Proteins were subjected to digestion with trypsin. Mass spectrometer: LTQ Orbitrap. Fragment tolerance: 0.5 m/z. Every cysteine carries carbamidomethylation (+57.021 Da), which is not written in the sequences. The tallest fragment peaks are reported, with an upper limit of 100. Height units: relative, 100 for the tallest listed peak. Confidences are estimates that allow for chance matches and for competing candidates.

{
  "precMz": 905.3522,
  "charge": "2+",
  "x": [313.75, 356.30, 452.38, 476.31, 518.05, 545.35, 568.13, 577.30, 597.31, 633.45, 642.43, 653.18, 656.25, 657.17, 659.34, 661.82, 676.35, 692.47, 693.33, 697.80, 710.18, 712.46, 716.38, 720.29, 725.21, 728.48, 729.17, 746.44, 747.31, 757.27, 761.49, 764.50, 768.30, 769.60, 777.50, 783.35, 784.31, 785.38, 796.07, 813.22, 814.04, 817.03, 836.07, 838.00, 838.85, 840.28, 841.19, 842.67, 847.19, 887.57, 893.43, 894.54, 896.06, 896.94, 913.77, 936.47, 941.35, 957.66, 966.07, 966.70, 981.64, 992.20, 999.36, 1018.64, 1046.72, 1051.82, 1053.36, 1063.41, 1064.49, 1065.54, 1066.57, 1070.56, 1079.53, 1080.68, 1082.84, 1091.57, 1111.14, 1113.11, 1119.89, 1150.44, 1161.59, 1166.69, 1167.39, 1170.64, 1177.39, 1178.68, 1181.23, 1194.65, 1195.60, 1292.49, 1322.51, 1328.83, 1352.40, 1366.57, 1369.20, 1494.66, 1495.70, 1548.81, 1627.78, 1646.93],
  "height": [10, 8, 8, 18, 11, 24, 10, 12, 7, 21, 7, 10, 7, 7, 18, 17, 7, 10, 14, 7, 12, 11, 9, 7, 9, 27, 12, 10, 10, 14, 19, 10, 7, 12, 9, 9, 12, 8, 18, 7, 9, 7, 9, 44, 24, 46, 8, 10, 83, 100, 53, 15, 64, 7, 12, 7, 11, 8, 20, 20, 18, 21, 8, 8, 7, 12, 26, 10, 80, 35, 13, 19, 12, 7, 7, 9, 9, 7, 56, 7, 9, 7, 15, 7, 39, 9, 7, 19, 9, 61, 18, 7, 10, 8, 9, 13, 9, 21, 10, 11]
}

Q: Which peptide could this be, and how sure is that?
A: GGSSTQDLFCNS[+79.9663]EEAK
Reliability: high, 99%

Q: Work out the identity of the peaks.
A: 476.31 is y4, 757.27 is y6, 1064.49 is y8, 1177.39 is y9, 1292.49 is y10, 761.49 is y12++, 518.05 is b6, 633.45 is b7, 746.44 is b8, 893.43 is b9, 1053.36 is b10, 1167.39 is b11, 545.35 is y5-H3PO4, 659.34 is y6-H3PO4, 1079.53 is y9-H3PO4, 1194.65 is y10-H3PO4, 1322.51 is y11-H3PO4, 712.46 is y12-H3PO4++, 728.48 is b8-H2O, 1150.44 is b11-NH3, 1494.66 is b14-H3PO4, 896.06 is precursor-H2O++, 894.54 is b9 iso1, 1065.54 is y8 iso1, 1080.68 is y9-H3PO4 iso1, 1195.60 is y10-H3PO4 iso1, 1495.70 is b14-H3PO4 iso1

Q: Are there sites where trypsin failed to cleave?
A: No, none.